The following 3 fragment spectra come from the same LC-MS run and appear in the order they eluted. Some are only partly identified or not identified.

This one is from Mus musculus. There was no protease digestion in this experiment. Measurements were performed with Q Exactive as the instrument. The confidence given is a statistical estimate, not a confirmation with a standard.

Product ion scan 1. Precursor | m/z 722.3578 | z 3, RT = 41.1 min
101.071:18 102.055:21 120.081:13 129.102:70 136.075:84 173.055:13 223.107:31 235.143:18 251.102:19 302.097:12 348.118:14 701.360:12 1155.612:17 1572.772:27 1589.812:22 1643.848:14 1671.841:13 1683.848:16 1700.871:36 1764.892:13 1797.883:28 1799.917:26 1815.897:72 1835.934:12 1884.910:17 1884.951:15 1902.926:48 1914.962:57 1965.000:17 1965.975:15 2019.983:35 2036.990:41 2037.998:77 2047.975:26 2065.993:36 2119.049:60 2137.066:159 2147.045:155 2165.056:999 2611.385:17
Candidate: TTFKDPRPGFESGTKQGSPGA - 50%; alternatively KKEKC[Carbamidomethyl]QDASLYPLVEMEP - 5%
Another sequence also explains some of the peaks.
Peak assignments under the best match: y16 at 1572.772, y18 at 1815.897, y18-H2O at 1797.883, precursor at 2165.056, Q immonium at 101.071, E immonium at 102.055, F immonium at 120.081

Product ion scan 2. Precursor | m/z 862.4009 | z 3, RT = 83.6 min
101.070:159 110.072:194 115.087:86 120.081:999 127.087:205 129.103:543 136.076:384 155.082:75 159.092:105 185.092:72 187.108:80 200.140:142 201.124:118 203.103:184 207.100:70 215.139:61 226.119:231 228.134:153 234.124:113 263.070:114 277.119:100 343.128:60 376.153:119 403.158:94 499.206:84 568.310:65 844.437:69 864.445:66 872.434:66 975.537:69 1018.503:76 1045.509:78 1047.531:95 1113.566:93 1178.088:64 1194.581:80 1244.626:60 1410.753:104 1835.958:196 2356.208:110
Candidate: no reliable match

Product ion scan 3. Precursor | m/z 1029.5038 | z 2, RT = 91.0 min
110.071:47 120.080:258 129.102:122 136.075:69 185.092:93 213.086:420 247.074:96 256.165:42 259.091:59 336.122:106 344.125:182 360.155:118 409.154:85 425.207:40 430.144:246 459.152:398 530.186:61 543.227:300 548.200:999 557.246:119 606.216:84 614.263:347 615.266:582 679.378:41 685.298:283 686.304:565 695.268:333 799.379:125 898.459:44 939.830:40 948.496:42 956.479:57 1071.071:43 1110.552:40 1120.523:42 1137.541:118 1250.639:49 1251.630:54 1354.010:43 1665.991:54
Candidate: IEGANSIFTGFLLFPDMDA - 90%
Peak assignments: y3 at 336.122, y5 at 548.200, y6 at 695.268, b12 at 1250.639, y5-H2O at 530.186, b11-NH3 at 1120.523, internal-PDM at 344.125, internal-FPD at 360.155, internal-PDMD at 459.152, F immonium at 120.080